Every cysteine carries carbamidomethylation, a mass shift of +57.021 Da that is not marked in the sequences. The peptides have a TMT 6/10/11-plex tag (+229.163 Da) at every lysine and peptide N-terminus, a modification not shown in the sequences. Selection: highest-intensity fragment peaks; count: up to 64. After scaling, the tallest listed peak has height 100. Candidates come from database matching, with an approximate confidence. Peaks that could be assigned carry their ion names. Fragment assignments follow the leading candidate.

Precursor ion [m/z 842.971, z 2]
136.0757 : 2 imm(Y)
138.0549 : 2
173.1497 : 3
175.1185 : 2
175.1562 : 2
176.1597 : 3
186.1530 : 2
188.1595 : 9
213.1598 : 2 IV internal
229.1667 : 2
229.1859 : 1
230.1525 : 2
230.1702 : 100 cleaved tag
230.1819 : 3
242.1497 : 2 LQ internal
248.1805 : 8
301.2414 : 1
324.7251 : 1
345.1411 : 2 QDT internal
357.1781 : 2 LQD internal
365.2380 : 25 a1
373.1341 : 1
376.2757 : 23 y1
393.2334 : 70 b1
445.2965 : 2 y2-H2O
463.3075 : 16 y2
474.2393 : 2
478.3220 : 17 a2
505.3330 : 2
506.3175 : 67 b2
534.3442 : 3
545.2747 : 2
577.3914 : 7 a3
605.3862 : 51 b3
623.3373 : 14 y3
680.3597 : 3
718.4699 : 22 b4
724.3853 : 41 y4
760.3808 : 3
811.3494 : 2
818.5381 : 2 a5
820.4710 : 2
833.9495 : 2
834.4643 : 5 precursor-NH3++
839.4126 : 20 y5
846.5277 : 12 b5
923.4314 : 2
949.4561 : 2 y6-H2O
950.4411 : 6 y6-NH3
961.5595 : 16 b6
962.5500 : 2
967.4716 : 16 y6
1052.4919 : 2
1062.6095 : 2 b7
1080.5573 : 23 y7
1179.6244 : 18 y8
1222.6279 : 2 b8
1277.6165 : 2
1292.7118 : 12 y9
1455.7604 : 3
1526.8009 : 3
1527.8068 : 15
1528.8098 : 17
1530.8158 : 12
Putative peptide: YIVLQDTCSK
ID confidence: 0.99
PTMs: only the fixed ones | Molecular formula: C69[13C]8H127N15[15N]2O22S | Monoisotopic mass: 1683.9271 Da | Explained intensity: 83% | Bond coverage: 9 of 9 | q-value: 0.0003 | Protein's organism: Homo sapiens | Neutral mass: 1683.927 Da | Order not shown by the fragments: none

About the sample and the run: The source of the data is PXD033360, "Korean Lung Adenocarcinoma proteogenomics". Species sampled: Homo sapiens. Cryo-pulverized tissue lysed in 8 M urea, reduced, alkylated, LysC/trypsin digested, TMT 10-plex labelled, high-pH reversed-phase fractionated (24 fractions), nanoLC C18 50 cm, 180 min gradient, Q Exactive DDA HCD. Sample conditions: material: lung tissue; clinical group: never-smoker lung adenocarcinoma without EGFR or ALK alteration; extract: tryptic peptides, high-pH reversed-phase fraction, global proteome; fraction: 12. The peptides result from digestion with trypsin. The spectra come from Q Exactive, and fragmentation was by HCD.